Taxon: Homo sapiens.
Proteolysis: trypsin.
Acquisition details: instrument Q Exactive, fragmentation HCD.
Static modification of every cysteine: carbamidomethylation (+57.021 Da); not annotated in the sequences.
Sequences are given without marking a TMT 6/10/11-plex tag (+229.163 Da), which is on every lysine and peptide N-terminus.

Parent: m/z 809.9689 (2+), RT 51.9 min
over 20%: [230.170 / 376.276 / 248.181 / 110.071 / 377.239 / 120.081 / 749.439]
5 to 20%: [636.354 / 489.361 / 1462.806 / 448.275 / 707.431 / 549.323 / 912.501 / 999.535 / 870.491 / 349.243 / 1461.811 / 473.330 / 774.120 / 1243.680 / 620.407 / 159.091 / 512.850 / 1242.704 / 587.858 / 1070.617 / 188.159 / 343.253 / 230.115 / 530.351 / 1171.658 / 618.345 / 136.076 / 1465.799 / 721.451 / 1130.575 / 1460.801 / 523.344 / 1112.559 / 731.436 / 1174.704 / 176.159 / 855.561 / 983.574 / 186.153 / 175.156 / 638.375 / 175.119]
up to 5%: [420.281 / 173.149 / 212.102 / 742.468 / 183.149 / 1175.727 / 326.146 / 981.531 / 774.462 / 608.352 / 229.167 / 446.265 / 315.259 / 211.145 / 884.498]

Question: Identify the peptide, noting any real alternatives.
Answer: FATSLYSMIK (near certain)

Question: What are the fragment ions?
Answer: 376.276 is y1, 489.361 is y2, 707.431 is y4, 870.491 is y5, 983.574 is y6, 1070.617 is y7, 1171.658 is y8, 1242.704 is y9, 377.239 is b1, 448.275 is b2, 549.323 is b3, 636.354 is b4, 749.439 is b5, 912.501 is b6, 999.535 is b7, 1130.575 is b8, 618.345 is b4-H2O, 731.436 is b5-H2O, 981.531 is b7-H2O, 1112.559 is b8-H2O, 349.243 is a1, 420.281 is a2, 120.081 is imm(F), 136.076 is imm(Y), 230.170 is whole tag

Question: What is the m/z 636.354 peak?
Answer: m/z 636.354 represents b4, namely the first 4 residues (FATS), charge 1+.

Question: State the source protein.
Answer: Annexin A5 (ANXA5, P08758), residues 292 to 301.

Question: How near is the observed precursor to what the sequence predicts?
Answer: Computed m/z 809.9676, giving +1.6 ppm error.